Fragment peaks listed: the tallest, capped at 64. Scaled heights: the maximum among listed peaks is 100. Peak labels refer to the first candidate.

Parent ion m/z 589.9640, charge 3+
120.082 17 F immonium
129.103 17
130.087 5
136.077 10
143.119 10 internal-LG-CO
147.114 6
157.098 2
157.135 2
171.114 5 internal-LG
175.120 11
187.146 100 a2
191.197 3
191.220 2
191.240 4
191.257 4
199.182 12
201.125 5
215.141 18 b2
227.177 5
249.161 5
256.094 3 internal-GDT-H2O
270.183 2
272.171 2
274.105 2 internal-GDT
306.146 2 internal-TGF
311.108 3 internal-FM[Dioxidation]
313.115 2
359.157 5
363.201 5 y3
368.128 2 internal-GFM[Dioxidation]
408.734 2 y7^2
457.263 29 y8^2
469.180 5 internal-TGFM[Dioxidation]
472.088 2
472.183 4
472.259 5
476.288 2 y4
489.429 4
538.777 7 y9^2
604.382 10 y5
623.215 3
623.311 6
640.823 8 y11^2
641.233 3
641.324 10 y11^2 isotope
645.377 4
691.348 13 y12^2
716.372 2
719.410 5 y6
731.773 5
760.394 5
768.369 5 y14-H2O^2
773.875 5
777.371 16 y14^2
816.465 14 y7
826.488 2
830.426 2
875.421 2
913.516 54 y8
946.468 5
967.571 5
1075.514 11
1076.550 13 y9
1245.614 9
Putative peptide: TLGDTGFM[Dioxidation]PPDKITRS
ID confidence: 90%
PTMs: dioxidation on M8 | Chemical formula: C75H122N20O27S | Mass error: +10.9 ppm | Cleavages seen: 10 of 15 | Protein match: Serine/threonine-protein phosphatase PGAM5, mitochondrial (PGAM5, Q96HS1) | Protein positions: 274-289 | Protein's organism: Homo sapiens | Measured neutral mass: 1766.870 Da | Residues the ladder does not order: T1-L2, G3-D4, G6-F7, T14-S16

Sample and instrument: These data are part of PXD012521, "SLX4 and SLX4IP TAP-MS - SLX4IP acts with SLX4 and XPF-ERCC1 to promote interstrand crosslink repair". Source species: Homo sapiens. Peptides were generated by digestion with trypsin. Instrument: Q Exactive (fragmentation by HCD).